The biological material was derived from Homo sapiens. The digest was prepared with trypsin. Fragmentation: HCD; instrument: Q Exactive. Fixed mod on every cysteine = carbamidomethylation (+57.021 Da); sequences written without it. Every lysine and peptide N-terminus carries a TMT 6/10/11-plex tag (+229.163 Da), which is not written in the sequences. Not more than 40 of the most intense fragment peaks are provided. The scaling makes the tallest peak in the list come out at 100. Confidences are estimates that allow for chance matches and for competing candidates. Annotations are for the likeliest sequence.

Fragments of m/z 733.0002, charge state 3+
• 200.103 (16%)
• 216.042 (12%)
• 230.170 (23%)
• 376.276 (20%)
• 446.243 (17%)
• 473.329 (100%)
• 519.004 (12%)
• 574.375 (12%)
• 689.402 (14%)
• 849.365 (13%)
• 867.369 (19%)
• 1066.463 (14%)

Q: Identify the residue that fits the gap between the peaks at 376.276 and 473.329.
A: The peaks are 97.053 apart, matching proline (P) with residue mass 97.053.

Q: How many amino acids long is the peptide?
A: A total of 15 residues.

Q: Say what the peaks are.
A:
m/z 376.28: y1
m/z 473.33: y2
m/z 574.38: y3
m/z 689.40: y4
m/z 446.24: b2
m/z 867.37: b6
m/z 1066.46: b8
m/z 849.37: b6-18
m/z 200.10: internal AQ
m/z 216.04: Y(ph) immonium
m/z 230.17: tag ion

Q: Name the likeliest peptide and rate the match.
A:
#1 TDSCSSAQAQY(+79.97)DTPK (confidence 0.98)